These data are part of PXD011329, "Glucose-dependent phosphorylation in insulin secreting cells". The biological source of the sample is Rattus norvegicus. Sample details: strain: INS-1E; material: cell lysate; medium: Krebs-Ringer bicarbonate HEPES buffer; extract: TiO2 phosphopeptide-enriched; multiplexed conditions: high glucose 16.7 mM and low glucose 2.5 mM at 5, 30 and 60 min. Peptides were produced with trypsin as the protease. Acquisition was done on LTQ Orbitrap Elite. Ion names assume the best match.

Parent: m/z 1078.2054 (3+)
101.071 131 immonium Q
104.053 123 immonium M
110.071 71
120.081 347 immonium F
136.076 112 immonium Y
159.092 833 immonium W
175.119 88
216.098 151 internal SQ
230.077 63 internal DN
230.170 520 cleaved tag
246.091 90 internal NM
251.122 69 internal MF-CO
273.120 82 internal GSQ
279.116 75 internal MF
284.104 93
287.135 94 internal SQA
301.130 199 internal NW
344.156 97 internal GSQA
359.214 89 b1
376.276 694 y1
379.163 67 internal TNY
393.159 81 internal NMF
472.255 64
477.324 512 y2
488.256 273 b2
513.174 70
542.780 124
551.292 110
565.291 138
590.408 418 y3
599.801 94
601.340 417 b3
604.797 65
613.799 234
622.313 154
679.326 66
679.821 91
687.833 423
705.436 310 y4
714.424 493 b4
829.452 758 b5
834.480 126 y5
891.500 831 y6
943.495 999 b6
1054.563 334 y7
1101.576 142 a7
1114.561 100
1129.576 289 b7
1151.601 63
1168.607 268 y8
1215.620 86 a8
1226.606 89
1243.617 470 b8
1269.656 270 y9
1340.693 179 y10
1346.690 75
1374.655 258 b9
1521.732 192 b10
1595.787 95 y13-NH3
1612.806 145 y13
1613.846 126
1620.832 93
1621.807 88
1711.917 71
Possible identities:
1. [TMT6plex]-EEILDNWNMFVGSQATNYGEDLTK[TMT6plex] (firm)
Mods: a TMT 6/10/11-plex tag on the N-terminus and a TMT 6/10/11-plex tag on K24; Elemental formula: C137[13C]8H220N32[15N]2O47S; Monoisotopic mass: 3231.5800 Da; Error: +4.4 ppm; Matched intensity: 82%; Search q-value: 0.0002; Neutral mass: 3231.594 Da; Residues whose order the peaks leave open: G12-Q14